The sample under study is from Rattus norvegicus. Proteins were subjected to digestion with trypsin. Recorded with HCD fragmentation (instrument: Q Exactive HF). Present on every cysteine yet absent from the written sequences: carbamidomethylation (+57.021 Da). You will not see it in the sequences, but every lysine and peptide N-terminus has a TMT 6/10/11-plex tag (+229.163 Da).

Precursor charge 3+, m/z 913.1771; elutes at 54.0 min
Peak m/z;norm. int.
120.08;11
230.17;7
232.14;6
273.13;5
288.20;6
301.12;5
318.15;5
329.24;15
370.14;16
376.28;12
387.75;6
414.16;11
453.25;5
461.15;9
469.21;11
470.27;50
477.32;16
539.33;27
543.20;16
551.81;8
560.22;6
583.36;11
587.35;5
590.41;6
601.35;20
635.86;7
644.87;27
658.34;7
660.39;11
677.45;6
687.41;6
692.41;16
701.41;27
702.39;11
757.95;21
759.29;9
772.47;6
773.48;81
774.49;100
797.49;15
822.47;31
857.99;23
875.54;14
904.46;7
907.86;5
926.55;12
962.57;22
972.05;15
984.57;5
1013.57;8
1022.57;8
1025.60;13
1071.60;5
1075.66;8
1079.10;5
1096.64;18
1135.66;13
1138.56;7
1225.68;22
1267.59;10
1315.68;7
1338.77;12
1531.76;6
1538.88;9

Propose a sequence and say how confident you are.
VPSFLPNSDEFSLLSTPSITK - 0.99

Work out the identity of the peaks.
120.08 imm(F)
230.17 whole tag
329.24 b1
376.28 y1
387.75 y5++
414.16 int PNSD
477.32 y2
543.20 int PNSDE
590.41 y3
660.39 b4
677.45 y4
773.48 b5
774.49 y5
875.54 y6
962.57 y7
984.57 b7
1071.60 b8
1075.66 y8
1315.68 b10
1531.76 b12-H2O

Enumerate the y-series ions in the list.
y1, y2, y3, y4, y5, y6, y7 and y8.

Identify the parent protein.
A-kinase anchor protein 13 (Akap13, F1M3G7), residues 2645 to 2665.